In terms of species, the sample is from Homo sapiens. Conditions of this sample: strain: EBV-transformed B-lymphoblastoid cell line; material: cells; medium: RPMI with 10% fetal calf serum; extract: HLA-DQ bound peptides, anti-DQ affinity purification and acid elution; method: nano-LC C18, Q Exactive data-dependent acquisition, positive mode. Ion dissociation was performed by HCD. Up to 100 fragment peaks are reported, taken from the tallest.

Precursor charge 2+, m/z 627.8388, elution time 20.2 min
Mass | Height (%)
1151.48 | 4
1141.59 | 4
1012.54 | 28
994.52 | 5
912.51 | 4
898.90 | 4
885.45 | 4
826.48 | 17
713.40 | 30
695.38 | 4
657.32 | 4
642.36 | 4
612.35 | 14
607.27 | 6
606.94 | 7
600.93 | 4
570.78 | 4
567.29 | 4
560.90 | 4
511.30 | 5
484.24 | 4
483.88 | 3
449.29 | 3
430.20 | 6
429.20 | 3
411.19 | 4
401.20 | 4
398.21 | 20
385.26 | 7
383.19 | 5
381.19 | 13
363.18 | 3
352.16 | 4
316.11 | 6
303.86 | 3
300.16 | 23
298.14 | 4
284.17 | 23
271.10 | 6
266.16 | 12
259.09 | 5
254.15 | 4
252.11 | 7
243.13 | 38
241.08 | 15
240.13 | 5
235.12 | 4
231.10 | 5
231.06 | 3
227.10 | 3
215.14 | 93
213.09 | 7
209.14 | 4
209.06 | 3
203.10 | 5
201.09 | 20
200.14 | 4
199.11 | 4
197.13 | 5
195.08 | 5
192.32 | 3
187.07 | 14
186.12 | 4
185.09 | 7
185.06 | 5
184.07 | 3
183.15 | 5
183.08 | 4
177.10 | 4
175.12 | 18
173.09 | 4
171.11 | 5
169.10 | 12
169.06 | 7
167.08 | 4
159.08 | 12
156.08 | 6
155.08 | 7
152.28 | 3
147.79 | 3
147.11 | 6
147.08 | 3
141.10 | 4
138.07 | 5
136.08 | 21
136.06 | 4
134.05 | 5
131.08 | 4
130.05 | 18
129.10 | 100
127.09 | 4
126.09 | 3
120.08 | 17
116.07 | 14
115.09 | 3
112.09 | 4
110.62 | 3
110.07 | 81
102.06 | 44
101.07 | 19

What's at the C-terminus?
Lysine, i.e. K.

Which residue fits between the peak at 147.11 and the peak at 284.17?
Peak-to-peak difference 137.06; matches histidine (H), residue mass 137.06.

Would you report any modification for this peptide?
The answer is no.

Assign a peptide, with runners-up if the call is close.
#1 LEGEITTLNHK, 99%

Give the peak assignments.
129.10 -> y1-18, 215.14 -> a2, 110.07 -> H immonium, 102.06 -> E immonium, 243.13 -> b2, 713.40 -> y6, 1012.54 -> y9, 284.17 -> y2, 300.16 -> b3, 398.21 -> y3, 826.48 -> y7, 612.35 -> y5, 381.19 -> y3-17, 266.16 -> y2-18, 147.11 -> y1, 316.11 -> EGE internal, 511.30 -> y4, 1141.59 -> y10, 695.38 -> y6-18, 401.20 -> a4, 411.19 -> b4-18, 429.20 -> b4

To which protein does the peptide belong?
Bone marrow stromal antigen 2 (BST2, Q10589), residues 116 to 126.

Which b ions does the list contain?
b2, b3 and b4.

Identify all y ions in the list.
y1, y2, y3, y4, y5, y6, y7, y9 and y10.

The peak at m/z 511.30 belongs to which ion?
At m/z 511.30 the ion is y4, which denotes the last 4 residues (LNHK), charge 1+.